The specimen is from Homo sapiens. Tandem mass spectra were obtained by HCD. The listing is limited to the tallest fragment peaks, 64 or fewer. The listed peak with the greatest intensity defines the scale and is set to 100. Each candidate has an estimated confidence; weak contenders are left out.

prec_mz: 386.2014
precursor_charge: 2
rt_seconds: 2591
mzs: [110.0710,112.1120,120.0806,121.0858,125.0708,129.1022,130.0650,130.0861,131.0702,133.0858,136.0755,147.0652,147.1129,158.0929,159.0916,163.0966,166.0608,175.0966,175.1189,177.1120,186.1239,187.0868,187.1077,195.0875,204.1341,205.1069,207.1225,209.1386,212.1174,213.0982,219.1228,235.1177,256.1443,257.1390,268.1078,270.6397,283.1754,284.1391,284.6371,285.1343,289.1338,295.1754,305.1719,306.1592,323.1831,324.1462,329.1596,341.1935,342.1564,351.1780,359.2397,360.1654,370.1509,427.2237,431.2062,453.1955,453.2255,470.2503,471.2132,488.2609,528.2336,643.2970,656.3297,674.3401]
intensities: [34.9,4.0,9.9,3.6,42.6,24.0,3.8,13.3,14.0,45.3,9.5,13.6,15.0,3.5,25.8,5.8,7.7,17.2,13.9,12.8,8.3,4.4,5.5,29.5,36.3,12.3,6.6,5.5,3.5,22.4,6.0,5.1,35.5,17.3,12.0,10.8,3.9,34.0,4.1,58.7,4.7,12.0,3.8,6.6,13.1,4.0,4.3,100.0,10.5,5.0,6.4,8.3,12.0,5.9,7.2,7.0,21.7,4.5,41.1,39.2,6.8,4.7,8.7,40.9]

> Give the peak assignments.
147.11 = y1 +K; 204.13 = y2 +G; 341.19 = y3 +H; 488.26 = y4 +F; 674.34 = y5 +W; 284.14 = b2 +PW; 431.21 = b3 +F; 284.64 = b4++ +H; 129.10 = y1-H2O; 130.09 = y1-NH3; 186.12 = y2-H2O; 187.11 = y2-NH3; 323.18 = y3-H2O; 470.25 = y4-H2O; 329.16 = y5-NH3++; 256.14 = a2; 342.16 = internal FHG; 471.21 = internal WFH; 528.23 = internal WFHG; 110.07 = imm H; 120.08 = imm F; 159.09 = imm W

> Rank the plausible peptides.
PWFHGK (very high, 99%)

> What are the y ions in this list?
y1, y2, y3, y4 and y5.

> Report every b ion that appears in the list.
b2, b3 and b4.